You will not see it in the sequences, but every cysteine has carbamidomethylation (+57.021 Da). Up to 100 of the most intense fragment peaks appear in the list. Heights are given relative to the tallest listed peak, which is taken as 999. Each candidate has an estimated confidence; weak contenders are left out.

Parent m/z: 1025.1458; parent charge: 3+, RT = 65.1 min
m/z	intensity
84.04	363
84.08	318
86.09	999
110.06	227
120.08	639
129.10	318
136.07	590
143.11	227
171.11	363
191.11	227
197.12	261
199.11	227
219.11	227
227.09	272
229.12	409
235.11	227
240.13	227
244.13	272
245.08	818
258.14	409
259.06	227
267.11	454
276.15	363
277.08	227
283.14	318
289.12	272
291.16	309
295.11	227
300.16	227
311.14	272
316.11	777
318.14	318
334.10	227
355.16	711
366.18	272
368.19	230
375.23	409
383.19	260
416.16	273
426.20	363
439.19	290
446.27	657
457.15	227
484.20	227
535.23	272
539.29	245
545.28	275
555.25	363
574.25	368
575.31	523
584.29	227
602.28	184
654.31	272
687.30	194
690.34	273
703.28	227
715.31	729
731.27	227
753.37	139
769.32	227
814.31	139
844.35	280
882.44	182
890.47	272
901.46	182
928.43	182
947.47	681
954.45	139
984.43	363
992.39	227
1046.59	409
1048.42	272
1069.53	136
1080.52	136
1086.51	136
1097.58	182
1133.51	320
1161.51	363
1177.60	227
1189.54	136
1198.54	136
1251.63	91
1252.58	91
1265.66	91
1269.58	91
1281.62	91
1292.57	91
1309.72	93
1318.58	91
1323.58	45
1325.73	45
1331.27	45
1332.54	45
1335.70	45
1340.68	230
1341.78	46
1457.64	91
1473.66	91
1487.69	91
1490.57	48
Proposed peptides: {"GIM[+15.9949]EGEYDHLPEQAFYMVGSIDEAVEK": "confident, 99%"}
PTMs: oxidation on M3; Bonds covered: 15 of 26; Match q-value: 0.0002; Order not shown by the fragments: G1-I2, E4-H9, P11-A14, S20-I21, E26-K27
Ions assigned:
| m/z | ion |
|---|---|
| 143.11 | a2 |
| 171.11 | b2 |
| 258.14 | y2-H2O |
| 276.15 | y2 |
| 300.16 | int(EAV) |
| 318.14 | b3 |
| 355.16 | int(PEQ) |
| 366.18 | int(DHL) |
| 375.23 | y3 |
| 416.16 | int(YDH) |
| 426.20 | int(PEQA) |
| 446.27 | y4 |
| 575.31 | y5 |
| 690.34 | y6 |
| 890.47 | y8 |
| 947.47 | y9 |
| 984.43 | b9-CH4SO |
| 1046.59 | y10 |
| 1048.42 | b9 |
| 1133.51 | a10 |
| 1161.51 | b10 |
| 1177.60 | y11 |
| 1323.58 | y12-NH3 |
| 1340.68 | y12 |
| 1487.69 | y13 |

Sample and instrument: Cleavage enzyme: trypsin.